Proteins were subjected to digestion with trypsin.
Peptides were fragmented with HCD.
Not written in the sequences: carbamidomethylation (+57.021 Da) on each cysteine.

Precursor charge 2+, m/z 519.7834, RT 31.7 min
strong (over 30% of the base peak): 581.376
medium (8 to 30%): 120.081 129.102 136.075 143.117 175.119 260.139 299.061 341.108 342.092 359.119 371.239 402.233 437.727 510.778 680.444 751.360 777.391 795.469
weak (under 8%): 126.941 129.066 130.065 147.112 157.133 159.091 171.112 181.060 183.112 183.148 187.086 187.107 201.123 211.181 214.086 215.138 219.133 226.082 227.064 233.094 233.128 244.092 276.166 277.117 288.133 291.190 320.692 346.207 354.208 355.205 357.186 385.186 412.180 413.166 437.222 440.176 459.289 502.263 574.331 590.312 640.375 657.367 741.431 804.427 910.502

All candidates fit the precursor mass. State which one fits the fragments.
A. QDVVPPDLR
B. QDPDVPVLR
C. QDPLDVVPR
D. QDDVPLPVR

D fits best. Matching the b and y ions to the spectrum gives 5 for A, 5 for B, 5 for C and 9 for D.

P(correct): 0.99
Annotation: {"y1+": 175.119, "b2-H2O+": 226.082, "b2-NH3+": 227.064, "b2+": 244.092, "y5++": 291.190, "b3-H2O+": 341.108, "b3-NH3+": 342.092, "b3+": 359.119, "y3+": 371.239, "b4-H2O+": 440.176, "p-H2O++": 510.778, "y5+": 581.376, "y6+": 680.444, "y7+": 795.469, "y8+": 910.502}